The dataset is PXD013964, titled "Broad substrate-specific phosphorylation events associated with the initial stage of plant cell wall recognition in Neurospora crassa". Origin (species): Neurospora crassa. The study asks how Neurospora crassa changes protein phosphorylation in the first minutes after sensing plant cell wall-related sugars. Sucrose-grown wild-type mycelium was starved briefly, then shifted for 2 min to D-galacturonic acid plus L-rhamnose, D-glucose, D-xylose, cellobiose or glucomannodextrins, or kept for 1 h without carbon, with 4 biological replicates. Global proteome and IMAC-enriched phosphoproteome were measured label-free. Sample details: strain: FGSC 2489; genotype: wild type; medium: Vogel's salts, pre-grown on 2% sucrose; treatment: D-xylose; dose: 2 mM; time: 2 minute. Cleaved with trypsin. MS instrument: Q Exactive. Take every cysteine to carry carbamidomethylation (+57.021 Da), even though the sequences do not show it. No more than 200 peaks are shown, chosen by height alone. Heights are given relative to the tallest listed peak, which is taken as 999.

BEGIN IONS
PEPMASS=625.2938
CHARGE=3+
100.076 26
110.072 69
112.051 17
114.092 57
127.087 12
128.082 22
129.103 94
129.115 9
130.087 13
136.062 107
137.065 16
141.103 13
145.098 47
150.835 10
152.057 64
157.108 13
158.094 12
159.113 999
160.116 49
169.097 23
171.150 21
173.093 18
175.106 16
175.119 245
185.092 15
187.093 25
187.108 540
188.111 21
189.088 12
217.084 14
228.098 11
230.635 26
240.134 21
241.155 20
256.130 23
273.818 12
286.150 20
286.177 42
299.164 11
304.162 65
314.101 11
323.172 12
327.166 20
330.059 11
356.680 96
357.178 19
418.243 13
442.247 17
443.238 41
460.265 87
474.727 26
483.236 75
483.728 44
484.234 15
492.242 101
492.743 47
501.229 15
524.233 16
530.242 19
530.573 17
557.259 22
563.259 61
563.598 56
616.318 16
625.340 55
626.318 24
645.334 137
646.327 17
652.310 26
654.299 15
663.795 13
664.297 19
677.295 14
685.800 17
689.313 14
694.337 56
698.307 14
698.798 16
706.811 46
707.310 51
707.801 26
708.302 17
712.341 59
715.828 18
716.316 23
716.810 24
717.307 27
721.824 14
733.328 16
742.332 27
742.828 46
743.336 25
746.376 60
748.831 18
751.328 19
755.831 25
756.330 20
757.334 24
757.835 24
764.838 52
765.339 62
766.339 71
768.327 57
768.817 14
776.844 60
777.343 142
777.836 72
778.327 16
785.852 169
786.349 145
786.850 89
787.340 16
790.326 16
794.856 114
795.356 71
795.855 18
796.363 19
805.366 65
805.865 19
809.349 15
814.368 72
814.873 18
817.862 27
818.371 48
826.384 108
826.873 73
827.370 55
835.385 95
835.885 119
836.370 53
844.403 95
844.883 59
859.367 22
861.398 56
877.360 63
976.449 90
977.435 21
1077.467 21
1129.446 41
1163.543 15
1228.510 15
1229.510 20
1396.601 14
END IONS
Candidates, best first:
1. SVVSASSASDRDHDRER (very high)
Molecular formula: C72H120N28O31; Calculated monoisotopic mass: 1872.8674 Da; Share of listed intensity explained: 61%; Bonds covered: 9 of 16; From protein: DUF8035 domain-containing protein (NCU00627, Q7SI25); Residues: 394-410; Protein's organism: Neurospora crassa; Neutral mass: 1872.860 Da; Order taken from the database: S1-V2, S6-D10, R11-D12, H13-D14
Identified fragments:
* 175.119 = y1
* 304.162 = y2
* 460.265 = y3
* 230.635 = y3++
* 712.341 = y5
* 356.680 = y5++
* 492.242 = y7++
* 715.828 = y12++
* 751.328 = y13++
* 794.856 = y14++
* 530.242 = y14+++
* 844.403 = y15++
* 563.259 = y15+++
* 187.108 = b2
* 286.177 = b3
* 707.801 = b14++
* 785.852 = b15++
* 157.108 = y1-H2O
* 158.094 = y1-NH3
* 286.150 = y2-H2O
* 442.247 = y3-H2O
* 443.238 = y3-NH3
* 694.337 = y5-H2O
* 809.349 = y6-H2O
* 483.236 = y7-H2O++
* 483.728 = y7-NH3++
* 663.795 = y11-NH3++
* 706.811 = y12-H2O++
* 707.310 = y12-NH3++
* 742.332 = y13-H2O++
* 742.828 = y13-NH3++
* 835.385 = y15-H2O++
* 835.885 = y15-NH3++
* 169.097 = b2-H2O
* 1396.601 = b14-H2O
* 698.798 = b14-H2O++
* 776.844 = b15-H2O++
* 777.343 = b15-NH3++
* 159.113 = a2
* 110.072 = Imm-H
* 129.115 = Imm-R
* 160.116 = a2 isotope
* 188.111 = b2 isotope
* 357.178 = y5++ isotope
* 484.234 = y7-NH3++ isotope
* 492.743 = y7++ isotope
* 530.573 = y14+++ isotope
* 563.598 = y15+++ isotope
* 664.297 = y11-NH3++ isotope
* 708.302 = b14++ isotope
* 743.336 = y13-NH3++ isotope
* 786.349 = b15++ isotope
* 786.850 = b15++ 2nd isotope
* 795.356 = y14++ isotope
* 795.855 = y14++ 2nd isotope
* 796.363 = y14++ 3rd isotope